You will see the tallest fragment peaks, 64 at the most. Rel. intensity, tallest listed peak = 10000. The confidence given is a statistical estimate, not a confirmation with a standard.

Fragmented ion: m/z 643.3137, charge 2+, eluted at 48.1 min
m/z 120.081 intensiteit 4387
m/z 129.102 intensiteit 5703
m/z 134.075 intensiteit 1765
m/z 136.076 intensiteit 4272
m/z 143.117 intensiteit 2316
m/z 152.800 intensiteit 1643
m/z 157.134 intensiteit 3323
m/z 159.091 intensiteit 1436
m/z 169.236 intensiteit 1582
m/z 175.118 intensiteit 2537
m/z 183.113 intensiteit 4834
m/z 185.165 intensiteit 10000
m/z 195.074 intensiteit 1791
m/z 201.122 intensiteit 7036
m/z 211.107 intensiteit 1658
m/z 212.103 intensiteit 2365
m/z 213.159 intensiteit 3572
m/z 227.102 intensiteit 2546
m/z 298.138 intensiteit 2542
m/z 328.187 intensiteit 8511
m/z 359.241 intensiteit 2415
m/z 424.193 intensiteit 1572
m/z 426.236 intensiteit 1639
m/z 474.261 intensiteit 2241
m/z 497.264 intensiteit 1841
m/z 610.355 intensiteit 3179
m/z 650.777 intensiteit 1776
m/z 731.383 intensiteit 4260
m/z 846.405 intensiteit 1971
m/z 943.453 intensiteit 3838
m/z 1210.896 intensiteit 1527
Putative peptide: EVNPDAWDIAR
Match confidence: 0.99
Calculated mass: 1284.6099 Da | Precursor mass error: +2.3 ppm | Intensity explained: 27% | Observed mass: 1284.613 Da
Peak assignments:
y1 +R	175.118
y3 +IA	359.241
y4 +D	474.261
y6 +AW	731.383
y7 +D	846.405
y8 +P	943.453
b2-H2O	211.107
a2	201.122
imm(W)	159.091

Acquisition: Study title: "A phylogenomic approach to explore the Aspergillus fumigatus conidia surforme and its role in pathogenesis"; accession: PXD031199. Conditions of this sample: material: conidial surface peptides (trypsin shaving); medium: potato dextrose agar. Digestion of the proteins employed trypsin. Spectra were acquired on Q Exactive HF.